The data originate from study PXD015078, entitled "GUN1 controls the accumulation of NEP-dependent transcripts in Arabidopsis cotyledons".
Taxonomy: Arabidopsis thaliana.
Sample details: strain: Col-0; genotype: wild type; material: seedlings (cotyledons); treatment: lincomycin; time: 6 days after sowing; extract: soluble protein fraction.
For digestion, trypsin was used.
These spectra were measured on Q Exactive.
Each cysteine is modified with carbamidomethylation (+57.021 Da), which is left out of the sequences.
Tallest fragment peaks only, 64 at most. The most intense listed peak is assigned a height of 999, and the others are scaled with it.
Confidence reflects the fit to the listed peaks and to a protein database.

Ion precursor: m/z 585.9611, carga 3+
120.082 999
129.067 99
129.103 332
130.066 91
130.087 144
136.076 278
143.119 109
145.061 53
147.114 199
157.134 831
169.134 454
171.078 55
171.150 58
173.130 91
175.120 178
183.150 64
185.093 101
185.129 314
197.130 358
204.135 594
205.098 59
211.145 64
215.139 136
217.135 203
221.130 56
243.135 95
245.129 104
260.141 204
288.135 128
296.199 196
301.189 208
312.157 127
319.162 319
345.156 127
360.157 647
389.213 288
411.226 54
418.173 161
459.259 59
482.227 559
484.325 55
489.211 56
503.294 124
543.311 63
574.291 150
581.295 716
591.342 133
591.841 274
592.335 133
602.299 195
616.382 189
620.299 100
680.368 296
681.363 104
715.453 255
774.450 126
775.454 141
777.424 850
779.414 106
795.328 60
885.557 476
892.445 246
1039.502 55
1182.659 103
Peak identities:
147.11  y1 +K
204.14  y2 +G
319.16  y3 +D
482.23  y4 +Y
581.30  y5 +V
680.37  y6 +V
777.42  y7 +P
892.45  y8 +D
1039.50  y9 +F
185.13  b2 +AI
389.21  b4 +FG
620.30  b7 +SGS
129.10  y1-H2O
130.09  y1-NH3
602.30  b7-H2O
157.13  a2
145.06  int(GS)
169.13  int(PV-CO)
185.09  int(SP)
197.13  int(PV)
205.10  int(FG)
217.14  int(PF-CO)
245.13  int(PF)
296.20  int(PVV)
312.16  int(DPV)
360.16  int(PFD)
411.23  int(DPVV)
459.26  int(PVVY)
574.29  int(PVVYD)
120.08  immonium F
136.08  immonium Y
Leading candidate: AIFGSGSPFDPVVYDGK (confident, 99%)
Modifications: none | Precursor mass error: +5.6 ppm | Intensity explained: 70% | Bonds covered: 12 of 16 | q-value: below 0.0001 | Protein's organism: Arabidopsis thaliana | Precursor neutral mass: 1754.861 Da | Residues whose order the peaks leave open: A1-I2, F3-G4, S5-S7